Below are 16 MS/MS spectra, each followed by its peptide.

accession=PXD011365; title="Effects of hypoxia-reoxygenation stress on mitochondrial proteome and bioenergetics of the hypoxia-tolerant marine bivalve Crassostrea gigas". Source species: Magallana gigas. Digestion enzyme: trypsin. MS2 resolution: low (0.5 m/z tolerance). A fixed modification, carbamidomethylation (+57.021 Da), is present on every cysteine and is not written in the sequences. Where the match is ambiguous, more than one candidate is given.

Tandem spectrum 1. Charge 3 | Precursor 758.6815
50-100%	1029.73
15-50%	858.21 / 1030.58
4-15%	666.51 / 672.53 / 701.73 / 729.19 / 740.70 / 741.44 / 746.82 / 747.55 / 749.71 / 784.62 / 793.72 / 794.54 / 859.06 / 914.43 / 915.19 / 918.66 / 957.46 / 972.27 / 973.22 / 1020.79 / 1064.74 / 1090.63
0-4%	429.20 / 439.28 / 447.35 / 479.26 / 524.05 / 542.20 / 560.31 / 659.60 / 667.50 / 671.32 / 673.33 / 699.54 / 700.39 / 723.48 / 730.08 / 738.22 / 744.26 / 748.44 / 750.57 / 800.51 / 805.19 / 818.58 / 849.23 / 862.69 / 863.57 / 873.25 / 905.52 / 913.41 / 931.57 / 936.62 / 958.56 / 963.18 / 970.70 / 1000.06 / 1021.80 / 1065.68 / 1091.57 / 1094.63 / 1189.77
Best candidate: SEDDLEEIKEEYQNLYEK
Confidence in the match: confident
Other possibilities: none
Peaks accounted for:
429.20 b4-H2O
439.28 y3
447.35 b4
560.31 b5
666.51 y5
671.32 b6-H2O
672.53 y10^2+
729.19 y11^2+
793.72 y12^2+
794.54 y6
858.21 y13^2+
931.57 b8
957.46 y7
958.56 y7 M+1
972.27 y15^2+
1000.06 b16^2+
1029.73 y16^2+

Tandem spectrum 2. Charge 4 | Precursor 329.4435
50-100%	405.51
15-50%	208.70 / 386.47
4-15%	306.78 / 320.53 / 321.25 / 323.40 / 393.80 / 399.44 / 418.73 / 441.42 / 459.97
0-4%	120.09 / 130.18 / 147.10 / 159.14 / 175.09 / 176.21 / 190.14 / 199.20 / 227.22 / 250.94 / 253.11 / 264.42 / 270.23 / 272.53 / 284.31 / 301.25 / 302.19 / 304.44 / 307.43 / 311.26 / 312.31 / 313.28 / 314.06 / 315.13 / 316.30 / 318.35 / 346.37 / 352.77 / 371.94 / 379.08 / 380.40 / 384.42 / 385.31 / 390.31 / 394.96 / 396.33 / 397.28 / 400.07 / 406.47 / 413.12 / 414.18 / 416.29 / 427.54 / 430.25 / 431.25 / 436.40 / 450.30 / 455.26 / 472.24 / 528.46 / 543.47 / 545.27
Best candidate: TGTHFILELRK
Confidence in the match: confident
Other possibilities: none
Peaks accounted for:
159.14 b2
208.70 y3^2+
386.47 y6^2+ or y9^3+
399.44 y10-H2O^3+ or y3-NH3
405.51 y10^3+
450.30 b8^2+
459.97 y7^2+

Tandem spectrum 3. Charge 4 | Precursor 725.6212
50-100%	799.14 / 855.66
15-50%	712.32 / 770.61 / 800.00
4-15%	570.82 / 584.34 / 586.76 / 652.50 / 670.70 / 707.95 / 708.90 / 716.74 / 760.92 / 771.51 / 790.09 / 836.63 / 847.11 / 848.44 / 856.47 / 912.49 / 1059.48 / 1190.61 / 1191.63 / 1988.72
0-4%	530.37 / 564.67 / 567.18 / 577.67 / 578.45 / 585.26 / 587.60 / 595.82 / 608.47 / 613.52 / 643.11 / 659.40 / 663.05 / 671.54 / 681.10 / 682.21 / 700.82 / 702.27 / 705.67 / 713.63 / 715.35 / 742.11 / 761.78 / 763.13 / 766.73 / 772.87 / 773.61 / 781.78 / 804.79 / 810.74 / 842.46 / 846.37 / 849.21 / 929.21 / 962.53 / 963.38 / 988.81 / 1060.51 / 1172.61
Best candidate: GDGQLLGTFSTLIGSLNTSYQLWYHK
Confidence in the match: fairly confident
Other possibilities: none
Peaks accounted for:
567.18 b6-NH3
570.82 y14^3+
584.34 b6
585.26 b6 M+1
652.50 b13^2+
681.10 b14^2+
770.61 y12^2+
799.14 y13^2+
855.66 y14^2+
962.53 y16^2+
1059.48 b11-H2O
1172.61 b12-H2O
1190.61 b12
1191.63 b12 M+1

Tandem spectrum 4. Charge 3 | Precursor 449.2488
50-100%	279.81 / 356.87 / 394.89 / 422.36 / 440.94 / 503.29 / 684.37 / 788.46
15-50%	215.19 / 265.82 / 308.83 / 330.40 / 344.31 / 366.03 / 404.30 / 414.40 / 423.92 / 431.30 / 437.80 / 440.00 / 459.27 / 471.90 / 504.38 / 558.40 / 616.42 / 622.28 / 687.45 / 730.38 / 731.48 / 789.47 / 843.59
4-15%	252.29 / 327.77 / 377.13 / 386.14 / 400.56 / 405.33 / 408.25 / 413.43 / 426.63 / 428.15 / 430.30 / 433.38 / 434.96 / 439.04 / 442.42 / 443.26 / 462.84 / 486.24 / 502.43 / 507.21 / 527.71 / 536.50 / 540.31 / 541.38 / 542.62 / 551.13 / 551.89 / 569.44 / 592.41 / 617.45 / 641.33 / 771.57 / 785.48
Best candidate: SGVNTVTALVEQK
Confidence in the match: confident
Other possibilities: none
Peaks accounted for:
279.81 b6^2+
308.83 y5^2+
330.40 b7^2+
344.31 y6^2+
356.87 b8-H2O^2+
366.03 b8^2+
394.89 y7^2+
404.30 y3
405.33 y3 M+1
422.36 b9^2+
431.30 a5
459.27 b5
471.90 b10^2+
503.29 y4
504.38 y4 M+1
536.50 b11^2+
540.31 b6-H2O
558.40 b6
616.42 y5
617.45 y5 M+1
641.33 b7-H2O
687.45 y6
730.38 b8
731.48 b8 M+1
788.46 y7
789.47 y7 M+1
843.59 b9

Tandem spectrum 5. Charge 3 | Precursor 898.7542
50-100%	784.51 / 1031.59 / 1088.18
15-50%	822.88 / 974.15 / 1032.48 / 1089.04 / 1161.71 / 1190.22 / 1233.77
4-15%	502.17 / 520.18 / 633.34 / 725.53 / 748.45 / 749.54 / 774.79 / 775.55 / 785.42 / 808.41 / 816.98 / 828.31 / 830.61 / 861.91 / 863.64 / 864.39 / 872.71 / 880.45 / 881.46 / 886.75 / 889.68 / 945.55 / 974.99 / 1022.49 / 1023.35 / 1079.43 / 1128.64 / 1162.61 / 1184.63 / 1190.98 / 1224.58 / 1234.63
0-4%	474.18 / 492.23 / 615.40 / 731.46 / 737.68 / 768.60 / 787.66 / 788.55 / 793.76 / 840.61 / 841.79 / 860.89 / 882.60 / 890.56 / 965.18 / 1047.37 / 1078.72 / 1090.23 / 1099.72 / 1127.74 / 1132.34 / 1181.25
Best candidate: DLSGFIDGTENAADEESRQNIAVDK
Confidence in the match: fairly confident
Other possibilities: none
Peaks accounted for:
520.18 b5
633.34 b6
748.45 b7
749.54 b7 M+1
816.98 y23-H2O^3+
822.88 y23^3+
830.61 y15^2+
945.55 y17^2+ or b18-H2O^2+
974.15 y18^2+
1031.59 y19^2+
1088.18 y20^2+
1161.71 y21^2+
1190.22 y22^2+
1233.77 y23^2+

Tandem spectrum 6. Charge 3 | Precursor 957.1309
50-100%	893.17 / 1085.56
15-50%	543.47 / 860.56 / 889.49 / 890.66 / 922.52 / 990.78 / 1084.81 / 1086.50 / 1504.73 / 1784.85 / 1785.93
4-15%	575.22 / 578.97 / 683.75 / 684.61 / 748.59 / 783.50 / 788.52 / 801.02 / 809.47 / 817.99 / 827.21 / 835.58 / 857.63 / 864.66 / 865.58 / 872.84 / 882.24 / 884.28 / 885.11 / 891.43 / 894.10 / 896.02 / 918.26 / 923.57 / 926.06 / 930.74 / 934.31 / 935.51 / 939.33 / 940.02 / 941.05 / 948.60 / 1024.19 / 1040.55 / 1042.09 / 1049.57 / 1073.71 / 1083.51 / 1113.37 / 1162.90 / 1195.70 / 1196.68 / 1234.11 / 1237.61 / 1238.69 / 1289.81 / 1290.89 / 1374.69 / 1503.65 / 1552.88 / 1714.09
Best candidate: SLTVENFYEQYEPLAPVTPSEAEQK
Confidence in the match: fairly confident
Other possibilities: none
Peaks accounted for:
543.47 y10^2+
578.97 y11^2+
683.75 y13^2+
748.59 y14^2+
788.52 y7
801.02 b13^2+
857.63 b14^2+
889.49 y8
893.17 b15^2+
1083.51 b9
1085.56 y10
1086.50 y10 M+1
1374.69 b11
1503.65 b12
1784.85 b15
1785.93 b15 M+1

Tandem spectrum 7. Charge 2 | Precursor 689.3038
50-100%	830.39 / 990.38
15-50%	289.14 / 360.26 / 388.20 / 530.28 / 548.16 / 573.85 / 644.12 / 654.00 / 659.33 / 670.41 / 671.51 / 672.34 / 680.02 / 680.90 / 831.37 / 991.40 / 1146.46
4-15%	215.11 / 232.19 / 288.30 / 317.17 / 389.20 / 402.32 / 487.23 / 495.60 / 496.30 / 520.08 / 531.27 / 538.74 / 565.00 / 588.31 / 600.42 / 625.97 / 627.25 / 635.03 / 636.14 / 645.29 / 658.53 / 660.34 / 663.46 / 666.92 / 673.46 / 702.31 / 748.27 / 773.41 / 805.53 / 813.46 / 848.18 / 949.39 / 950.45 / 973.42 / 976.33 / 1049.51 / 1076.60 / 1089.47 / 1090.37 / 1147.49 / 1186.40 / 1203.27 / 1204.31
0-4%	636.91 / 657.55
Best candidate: ACGVCGNEQNIR
Confidence in the match: confident
Other possibilities: none
Peaks accounted for:
232.19 b2
288.30 y2
289.14 b3
388.20 b4
389.20 b4 M+1
402.32 y3
495.60 y8^2+
530.28 y4
531.27 y4 M+1
548.16 b5
573.85 y10^2+
654.00 y11^2+
659.33 y5
660.34 y5 M+1
680.02 precursor-H2O^2+
702.31 b7-NH3
773.41 y6
813.46 y7-NH3
830.39 y7
831.37 y7 M+1
848.18 b8
973.42 y8-NH3
976.33 b9
990.38 y8
991.40 y8 M+1
1089.47 y9
1090.37 b10
1146.46 y10
1147.49 y10 M+1
1186.40 b11-NH3

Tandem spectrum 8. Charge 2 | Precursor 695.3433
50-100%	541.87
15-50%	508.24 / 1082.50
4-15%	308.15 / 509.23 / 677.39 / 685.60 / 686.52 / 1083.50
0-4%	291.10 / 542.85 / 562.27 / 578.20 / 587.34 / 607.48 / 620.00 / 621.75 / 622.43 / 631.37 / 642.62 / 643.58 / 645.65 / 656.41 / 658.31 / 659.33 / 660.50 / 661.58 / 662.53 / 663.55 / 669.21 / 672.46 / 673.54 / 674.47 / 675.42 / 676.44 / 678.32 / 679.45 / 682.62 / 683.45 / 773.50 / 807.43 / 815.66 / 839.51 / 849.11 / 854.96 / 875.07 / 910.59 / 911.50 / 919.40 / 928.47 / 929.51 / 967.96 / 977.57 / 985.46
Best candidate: FCPGPNCAVIVR
Confidence in the match: fairly confident
Other possibilities: none
Peaks accounted for:
308.15 b2
541.87 y10^2+
621.75 y11^2+
910.59 y8-H2O
928.47 y8
929.51 y8 M+1
1082.50 y10
1083.50 y10 M+1

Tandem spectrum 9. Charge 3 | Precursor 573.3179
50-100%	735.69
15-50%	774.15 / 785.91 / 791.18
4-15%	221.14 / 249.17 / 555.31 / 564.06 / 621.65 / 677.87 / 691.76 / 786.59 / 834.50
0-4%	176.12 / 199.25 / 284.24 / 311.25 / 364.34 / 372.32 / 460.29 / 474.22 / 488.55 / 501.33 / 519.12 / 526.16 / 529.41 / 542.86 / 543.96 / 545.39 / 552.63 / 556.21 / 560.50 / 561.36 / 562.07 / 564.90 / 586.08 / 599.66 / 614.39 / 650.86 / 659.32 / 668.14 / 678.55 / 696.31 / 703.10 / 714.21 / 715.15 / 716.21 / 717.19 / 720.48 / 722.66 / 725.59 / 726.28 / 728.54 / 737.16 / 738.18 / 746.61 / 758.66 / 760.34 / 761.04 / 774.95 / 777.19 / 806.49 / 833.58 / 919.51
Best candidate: FTDLAELVSQIEKPK
Confidence in the match: confident
Other possibilities: none
Peaks accounted for:
221.14 a2
249.17 b2
586.08 y10^2+
621.65 y11^2+
677.87 y12^2+
735.69 y13^2+
785.91 y14^2+
786.59 b14^2+

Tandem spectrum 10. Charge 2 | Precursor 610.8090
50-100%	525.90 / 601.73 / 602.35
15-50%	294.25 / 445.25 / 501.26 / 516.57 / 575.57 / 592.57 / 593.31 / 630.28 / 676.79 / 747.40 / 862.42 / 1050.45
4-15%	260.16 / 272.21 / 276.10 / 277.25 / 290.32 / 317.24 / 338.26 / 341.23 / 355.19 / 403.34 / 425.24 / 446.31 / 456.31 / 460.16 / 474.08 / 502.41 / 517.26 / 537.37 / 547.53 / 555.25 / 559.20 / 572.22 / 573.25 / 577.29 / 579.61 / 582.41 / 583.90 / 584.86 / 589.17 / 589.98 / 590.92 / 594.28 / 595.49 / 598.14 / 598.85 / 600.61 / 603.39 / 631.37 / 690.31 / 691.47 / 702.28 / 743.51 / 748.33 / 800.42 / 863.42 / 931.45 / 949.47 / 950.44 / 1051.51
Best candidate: AVTSDGSSILDR
Confidence in the match: confident
Other possibilities: none
Peaks accounted for:
272.21 b3
341.23 b4-H2O
403.34 y3
456.31 b5-H2O
474.08 b5
525.90 y10^2+
575.57 y11^2+
601.73 precursor-H2O^2+
603.39 y5
690.31 y6
691.47 y6 M+1
747.40 y7
748.33 y7 M+1
800.42 b9-H2O
862.42 y8
863.42 y8 M+1
931.45 b10
949.47 y9
950.44 y9 M+1
1050.45 y10
1051.51 y10 M+1

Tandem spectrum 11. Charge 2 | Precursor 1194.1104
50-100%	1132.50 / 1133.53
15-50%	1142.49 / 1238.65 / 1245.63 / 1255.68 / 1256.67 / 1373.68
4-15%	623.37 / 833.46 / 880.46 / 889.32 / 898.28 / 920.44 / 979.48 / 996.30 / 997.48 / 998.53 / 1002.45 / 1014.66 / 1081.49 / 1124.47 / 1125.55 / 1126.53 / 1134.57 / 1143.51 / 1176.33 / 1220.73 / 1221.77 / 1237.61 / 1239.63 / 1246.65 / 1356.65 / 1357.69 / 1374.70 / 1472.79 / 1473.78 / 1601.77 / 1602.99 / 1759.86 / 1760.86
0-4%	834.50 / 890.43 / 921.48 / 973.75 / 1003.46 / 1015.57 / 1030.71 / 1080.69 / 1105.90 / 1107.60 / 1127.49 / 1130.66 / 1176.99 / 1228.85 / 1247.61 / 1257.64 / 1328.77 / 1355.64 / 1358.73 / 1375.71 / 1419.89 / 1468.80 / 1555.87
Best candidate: LLTNWGTEVQLPDSPITYDPK
Confidence in the match: confident
Other possibilities: none
Peaks accounted for:
833.46 y7
834.50 y7 M+1
880.46 y16^2+
920.44 y8
921.48 y8 M+1
997.48 b9-NH3
998.53 b9-NH3 M+1
1014.66 b9
1015.57 b9 M+1
1124.47 b10-H2O
1125.55 b10-NH3
1126.53 b10-NH3 M+1
1132.50 y10
1133.53 y10 M+1
1142.49 b10
1143.51 b10 M+1
1237.61 b11-H2O
1238.65 b11-NH3
1239.63 b11-NH3 M+1
1245.63 y11
1246.65 y11 M+1
1255.68 b11
1256.67 b11 M+1
1355.64 y12-H2O
1356.65 y12-NH3
1357.69 y12-NH3 M+1
1373.68 y12
1374.70 y12 M+1
1472.79 y13
1473.78 y13 M+1
1601.77 y14
1759.86 y16
1760.86 y16 M+1

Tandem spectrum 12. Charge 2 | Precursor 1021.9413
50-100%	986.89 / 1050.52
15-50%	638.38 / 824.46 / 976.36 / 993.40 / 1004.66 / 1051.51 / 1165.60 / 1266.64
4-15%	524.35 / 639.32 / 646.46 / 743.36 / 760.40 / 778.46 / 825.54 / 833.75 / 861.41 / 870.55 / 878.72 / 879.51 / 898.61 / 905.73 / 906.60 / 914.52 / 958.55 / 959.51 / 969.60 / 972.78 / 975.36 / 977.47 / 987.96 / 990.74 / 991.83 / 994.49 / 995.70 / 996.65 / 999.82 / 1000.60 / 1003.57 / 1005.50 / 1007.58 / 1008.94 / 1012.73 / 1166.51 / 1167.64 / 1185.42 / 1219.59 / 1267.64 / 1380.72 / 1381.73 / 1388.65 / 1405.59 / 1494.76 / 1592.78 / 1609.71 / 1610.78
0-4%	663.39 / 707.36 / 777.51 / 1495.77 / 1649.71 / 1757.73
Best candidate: TNAFDNNTDPEWNETFK
Confidence in the match: confident
Other possibilities: none
Peaks accounted for:
524.35 y4
638.38 y5
639.32 y5 M+1
646.46 b6-NH3
663.39 b6
760.40 b7-NH3
777.51 b7
824.46 y6
825.54 y6 M+1
861.41 b8-NH3
905.73 y15-H2O^2+
914.52 y15^2+
975.36 b9-H2O
976.36 b9-NH3
977.47 b9-NH3 M+1
993.40 b9
994.49 b9 M+1
1050.52 y8
1051.51 y8 M+1
1165.60 y9
1166.51 y9 M+1
1219.59 b11
1266.64 y10
1267.64 y10 M+1
1380.72 y11
1381.73 y11 M+1
1388.65 b12-NH3
1405.59 b12
1494.76 y12
1495.77 y12 M+1
1592.78 y13-NH3
1609.71 y13
1610.78 y13 M+1

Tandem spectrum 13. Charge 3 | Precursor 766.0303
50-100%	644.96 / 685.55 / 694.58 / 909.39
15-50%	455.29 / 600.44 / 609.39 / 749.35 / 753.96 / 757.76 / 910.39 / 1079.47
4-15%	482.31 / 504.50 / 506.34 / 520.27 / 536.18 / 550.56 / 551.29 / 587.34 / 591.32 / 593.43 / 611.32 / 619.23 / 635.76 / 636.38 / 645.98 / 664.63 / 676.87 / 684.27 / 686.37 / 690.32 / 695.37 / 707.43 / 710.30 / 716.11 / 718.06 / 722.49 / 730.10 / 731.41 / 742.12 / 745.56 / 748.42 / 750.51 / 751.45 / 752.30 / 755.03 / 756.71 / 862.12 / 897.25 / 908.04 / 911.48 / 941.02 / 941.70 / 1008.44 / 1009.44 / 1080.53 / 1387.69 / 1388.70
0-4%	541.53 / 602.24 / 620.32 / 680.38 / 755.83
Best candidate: RGGSDVASGTETVAVPQSDGSYR
Confidence in the match: fairly confident
Other possibilities: none
Peaks accounted for:
455.29 y8^2+ or b5-H2O
482.31 y4
600.44 b13-H2O^2+
609.39 b13^2+
635.76 b14-H2O^2+
644.96 b14^2+
684.27 y6
685.55 b15-H2O^2+
694.58 b15^2+
908.04 b19^2+
909.39 y8
910.39 y8 M+1
1008.44 y9
1009.44 y9 M+1
1079.47 y10
1080.53 y10 M+1
1387.69 b15
1388.70 b15 M+1

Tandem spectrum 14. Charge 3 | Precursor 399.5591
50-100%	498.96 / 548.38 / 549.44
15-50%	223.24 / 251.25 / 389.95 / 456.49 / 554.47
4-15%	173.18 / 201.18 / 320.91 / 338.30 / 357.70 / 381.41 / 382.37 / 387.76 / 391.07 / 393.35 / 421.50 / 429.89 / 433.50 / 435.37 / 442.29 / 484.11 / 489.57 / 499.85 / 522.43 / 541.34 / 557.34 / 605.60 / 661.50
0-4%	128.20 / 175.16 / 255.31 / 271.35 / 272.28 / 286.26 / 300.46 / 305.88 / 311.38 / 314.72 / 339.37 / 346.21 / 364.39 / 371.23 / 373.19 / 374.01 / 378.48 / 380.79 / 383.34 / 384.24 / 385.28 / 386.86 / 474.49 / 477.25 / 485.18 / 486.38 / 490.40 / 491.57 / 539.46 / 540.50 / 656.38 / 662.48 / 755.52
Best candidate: VTLQDVVTHGK
Confidence in the match: confident
Other possibilities: none
Peaks accounted for:
173.18 a2
201.18 b2
286.26 a3
442.29 y4 or b4
498.96 y9^2+
541.34 y5
549.44 y10^2+
557.34 b5
656.38 b6

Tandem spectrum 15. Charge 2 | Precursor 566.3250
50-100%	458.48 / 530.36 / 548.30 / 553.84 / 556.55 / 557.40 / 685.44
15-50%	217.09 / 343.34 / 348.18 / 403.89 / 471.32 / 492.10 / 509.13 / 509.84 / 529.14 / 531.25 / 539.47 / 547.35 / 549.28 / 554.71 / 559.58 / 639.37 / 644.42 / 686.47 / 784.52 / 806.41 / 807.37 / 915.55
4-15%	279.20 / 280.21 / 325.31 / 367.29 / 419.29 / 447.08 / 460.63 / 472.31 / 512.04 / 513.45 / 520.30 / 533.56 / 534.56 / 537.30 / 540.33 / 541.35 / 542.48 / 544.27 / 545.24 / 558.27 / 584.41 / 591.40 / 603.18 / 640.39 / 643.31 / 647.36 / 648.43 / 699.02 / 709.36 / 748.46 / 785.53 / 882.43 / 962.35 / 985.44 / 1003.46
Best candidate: SEMVTIKPVK
Confidence in the match: confident
Other possibilities: none
Peaks accounted for:
217.09 b2
343.34 y3 or y6^2+
348.18 b3
419.29 a4
447.08 b4
458.48 y8^2+
471.32 y4
548.30 b5
549.28 b5 M+1
557.40 precursor-H2O^2+
584.41 y5
643.31 b6-H2O
685.44 y6
686.47 y6 M+1
784.52 y7
785.53 y7 M+1
915.55 y8

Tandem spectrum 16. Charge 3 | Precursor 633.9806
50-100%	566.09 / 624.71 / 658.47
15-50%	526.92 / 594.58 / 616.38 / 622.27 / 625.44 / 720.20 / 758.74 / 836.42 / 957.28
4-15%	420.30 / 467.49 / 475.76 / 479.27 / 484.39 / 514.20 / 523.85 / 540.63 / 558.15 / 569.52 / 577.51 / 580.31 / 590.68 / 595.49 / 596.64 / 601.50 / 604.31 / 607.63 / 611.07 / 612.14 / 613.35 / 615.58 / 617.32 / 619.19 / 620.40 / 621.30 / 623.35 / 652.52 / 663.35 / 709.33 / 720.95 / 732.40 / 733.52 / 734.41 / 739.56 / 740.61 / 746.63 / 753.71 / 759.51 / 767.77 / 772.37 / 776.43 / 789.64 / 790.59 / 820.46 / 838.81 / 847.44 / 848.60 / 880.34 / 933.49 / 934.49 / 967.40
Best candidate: FKVNYPAISGNEEFER
Confidence in the match: fairly confident
Other possibilities: none
Peaks accounted for:
484.39 y8^2+
580.31 y4
624.71 y11^2+
709.33 y5
732.40 b6-NH3
820.46 b7
880.34 y7
933.49 b8
934.49 b8 M+1
967.40 y8